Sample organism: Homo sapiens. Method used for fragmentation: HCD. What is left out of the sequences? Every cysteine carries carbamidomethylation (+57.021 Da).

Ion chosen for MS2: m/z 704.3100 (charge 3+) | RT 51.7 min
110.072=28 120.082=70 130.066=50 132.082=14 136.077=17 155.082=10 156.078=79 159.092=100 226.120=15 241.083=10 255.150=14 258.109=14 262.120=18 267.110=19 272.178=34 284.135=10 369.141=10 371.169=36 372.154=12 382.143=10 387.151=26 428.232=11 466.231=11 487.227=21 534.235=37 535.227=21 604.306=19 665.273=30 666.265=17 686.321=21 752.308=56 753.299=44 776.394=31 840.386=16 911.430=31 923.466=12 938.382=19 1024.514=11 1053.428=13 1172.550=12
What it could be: {"WLQEEPGAFN(deam)WSMYSQH": "high"}
Monoisotopic mass: 2109.8891 Da | Precursor error: +9.0 ppm | Backbone bonds with an ion: 12 of 16 | From protein: Phenylethanolamine N-methyltransferase (PNMT, P11086) | Location: 113-129
Interpreted peaks: 110.072 = immonium H, 120.082 = immonium F, 136.077 = immonium Y, 155.082 = int PG, 156.078 = y1, 159.092 = immonium W, 226.120 = int PGA, 258.109 = int QE, 267.110 = y2-NH3, 272.178 = a2, 284.135 = y2, 369.141 = int QEE-H2O, 371.169 = y3, 382.143 = int SMY, 387.151 = int QEE, 428.232 = b3, 534.235 = y4, 665.273 = y5, 686.321 = b5, 752.308 = y6, 840.386 = b7, 911.430 = b8, 938.382 = y7, 1053.428 = y8